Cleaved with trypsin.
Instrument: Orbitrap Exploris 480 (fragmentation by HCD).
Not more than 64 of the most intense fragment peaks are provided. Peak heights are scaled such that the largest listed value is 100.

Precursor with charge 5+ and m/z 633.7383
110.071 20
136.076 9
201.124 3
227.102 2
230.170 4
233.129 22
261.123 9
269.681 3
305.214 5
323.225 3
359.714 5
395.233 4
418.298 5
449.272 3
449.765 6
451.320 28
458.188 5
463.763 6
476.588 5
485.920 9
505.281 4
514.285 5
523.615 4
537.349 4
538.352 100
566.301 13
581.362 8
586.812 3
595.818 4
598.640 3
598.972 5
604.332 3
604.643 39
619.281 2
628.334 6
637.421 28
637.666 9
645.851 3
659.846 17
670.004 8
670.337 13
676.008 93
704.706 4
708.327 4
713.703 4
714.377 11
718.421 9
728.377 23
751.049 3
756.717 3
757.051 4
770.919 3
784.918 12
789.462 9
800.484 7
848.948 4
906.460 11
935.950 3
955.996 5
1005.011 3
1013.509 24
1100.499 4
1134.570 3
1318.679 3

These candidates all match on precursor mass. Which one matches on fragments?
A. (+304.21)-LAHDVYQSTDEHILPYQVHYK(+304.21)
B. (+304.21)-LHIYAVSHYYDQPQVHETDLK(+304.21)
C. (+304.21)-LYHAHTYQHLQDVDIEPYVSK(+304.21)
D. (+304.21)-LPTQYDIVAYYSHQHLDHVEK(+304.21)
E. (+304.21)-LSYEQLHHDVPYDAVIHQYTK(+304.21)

The answer is (+304.21)-LYHAHTYQHLQDVDIEPYVSK(+304.21), option C. Matches (b and y ions) = 3 for A, 3 for B, 32 for C, 4 for D and 4 for E.

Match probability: 99%
Ions assigned: 110.071: Imm-H; 136.076: Imm-Y; 227.102: int(EP); 233.129: int(PY-CO); 261.123: int(PY); 269.681: y_2 2+; 305.214: tag ion; 359.714: b_3 2+; 395.233: b_4 2+; 418.298: b_1; 449.272: y_5 2+; 451.320: y_1; 458.188: int(QDVD); 463.763: b_5 2+; 485.920: b_9 3+; 505.281: b_6-H2O 2+; 514.285: b_6 2+; 523.615: b_10 3+; 538.352: y_2; 566.301: b_11 3+; 581.362: b_2; 586.812: b_7-H2O 2+; 595.818: b_7 2+; 604.643: b_12 3+; 637.421: y_3; 637.666: b_13 3+; 659.846: b_8 2+; 676.008: b_14 3+; 713.703: b_15 3+; 718.421: b_3; 728.377: b_9 2+; 756.717: b_16 3+; 757.051: b_16 3+ isotope; 784.918: b_10 2+; 789.462: b_4; 800.484: y_4; 848.948: b_11 2+; 906.460: b_12 2+; 955.996: b_13 2+; 1013.509: b_14 2+; 1134.570: b_16 2+; 1318.679: b_8